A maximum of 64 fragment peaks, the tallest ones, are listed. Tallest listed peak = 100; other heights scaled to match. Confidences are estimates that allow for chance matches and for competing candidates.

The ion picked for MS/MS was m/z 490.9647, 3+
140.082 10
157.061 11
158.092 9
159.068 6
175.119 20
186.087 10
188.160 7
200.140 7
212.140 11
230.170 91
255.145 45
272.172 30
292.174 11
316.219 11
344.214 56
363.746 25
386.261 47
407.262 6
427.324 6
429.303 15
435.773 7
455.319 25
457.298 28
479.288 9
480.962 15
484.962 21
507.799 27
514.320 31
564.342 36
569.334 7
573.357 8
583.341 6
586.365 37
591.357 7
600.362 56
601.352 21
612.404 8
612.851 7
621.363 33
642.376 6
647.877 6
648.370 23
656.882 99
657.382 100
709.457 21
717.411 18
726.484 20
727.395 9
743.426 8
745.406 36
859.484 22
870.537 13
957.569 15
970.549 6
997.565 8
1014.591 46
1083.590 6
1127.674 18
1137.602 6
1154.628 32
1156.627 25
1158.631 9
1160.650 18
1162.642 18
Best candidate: (tmt)-NLGSGSPK(tmt)PR [very high, 99%]
Monoisotopic mass: 1469.8720 Da | Intensity explained: 57% | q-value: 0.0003 | Protein's organism: Rattus norvegicus | Stretches of unproven order: P7-K8
Assigned peaks:
mz,ion
230.170,cleaved tag
344.214,b(1)
600.362,b(8)++
1014.591,y(8)
255.145,y(2)-NH3
564.342,y(9)++
745.406,b(6)
514.320,b(3)
272.172,y(2)
457.298,b(2)
507.799,y(8)++
455.319,int. PK(tmt)
363.746,y(4)++
484.962,precursor-H2O+++
709.457,y(4)-NH3
601.352,b(4)
175.119,y(1)
726.484,y(4)
717.411,a(6)
1127.674,y(9)
429.303,a(2)
957.569,y(7)
870.537,y(6)
316.219,a(1)
479.288,y(7)++
158.092,y(1)-NH3
727.395,b(6)-H2O
612.404,y(3)-NH3
997.565,y(8)-NH3
573.357,a(4)
591.357,b(8)-H2O++
435.773,y(6)++
427.324,int. PK(tmt)-CO
583.341,b(4)-H2O
407.262,y(5)++

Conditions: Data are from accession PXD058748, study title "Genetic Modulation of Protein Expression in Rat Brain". The sample was taken from Rattus norvegicus. Sample conditions: material: whole brain. Proteins were cut into peptides with trypsin. MS instrument: Orbitrap Fusion | fragmentation: HCD.